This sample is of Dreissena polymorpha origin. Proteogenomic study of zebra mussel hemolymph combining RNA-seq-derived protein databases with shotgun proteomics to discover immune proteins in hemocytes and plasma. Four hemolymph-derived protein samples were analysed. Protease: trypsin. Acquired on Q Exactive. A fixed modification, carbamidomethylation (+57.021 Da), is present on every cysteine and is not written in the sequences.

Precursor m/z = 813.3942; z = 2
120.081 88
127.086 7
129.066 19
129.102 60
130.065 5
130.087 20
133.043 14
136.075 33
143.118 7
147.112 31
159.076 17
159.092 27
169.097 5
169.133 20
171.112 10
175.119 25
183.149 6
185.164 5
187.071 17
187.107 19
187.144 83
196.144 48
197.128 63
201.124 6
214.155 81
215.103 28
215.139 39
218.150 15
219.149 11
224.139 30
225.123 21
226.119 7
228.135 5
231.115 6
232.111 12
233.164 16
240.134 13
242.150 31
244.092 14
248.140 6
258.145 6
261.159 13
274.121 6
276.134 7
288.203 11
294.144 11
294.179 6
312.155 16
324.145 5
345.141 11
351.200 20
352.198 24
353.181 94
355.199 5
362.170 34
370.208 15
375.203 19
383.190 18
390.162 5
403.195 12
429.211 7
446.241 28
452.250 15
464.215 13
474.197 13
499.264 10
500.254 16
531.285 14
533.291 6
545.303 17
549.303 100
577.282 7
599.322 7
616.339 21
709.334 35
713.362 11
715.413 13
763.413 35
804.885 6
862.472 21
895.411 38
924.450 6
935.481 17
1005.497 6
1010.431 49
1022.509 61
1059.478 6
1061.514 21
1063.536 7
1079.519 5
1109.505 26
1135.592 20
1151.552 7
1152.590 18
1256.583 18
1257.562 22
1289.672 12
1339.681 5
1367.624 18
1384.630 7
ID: QIQFVDWCPTGFK (prob. 0.99)
PTMs: only the fixed ones
Molecular formula: C76H108N18O20S
Share of listed intensity explained: 53%
Backbone bonds with an ion: 11 of 12
From protein: Tubulin alpha chain (DPMN_057971, A0A9D4HCW2)
Annotated peaks: 147.112 (y1); 294.179 (y2); 351.200 (y3); 452.250 (y4); 549.303 (y5); 709.334 (y6); 895.411 (y7); 1010.431 (y8); 1109.505 (y9); 1256.583 (y10); 1384.630 (y11); 242.150 (b2); 370.208 (b3); 616.339 (b5); 129.102 (y1-H2O); 130.087 (y1-NH3); 531.285 (y5-H2O); 224.139 (b2-H2O); 225.123 (b2-NH3); 352.198 (b3-H2O); 353.181 (b3-NH3); 499.264 (b4-H2O); 500.254 (b4-NH3); 599.322 (b5-NH3); 713.362 (b6-H2O); 1059.478 (b8-H2O); 1257.562 (b10-H2O); 214.155 (a2); 804.885 (prec-NH3++); 159.076 (int TG); 187.107 (int VD-CO); 215.103 (int VD); 248.140 (int QF-CO); 276.134 (int QF); 362.170 (int FVD); 375.203 (int QFV); 403.195 (int PTGF); 120.081 (Imm-F); 133.043 (Imm-C(cam)); 159.092 (Imm-W)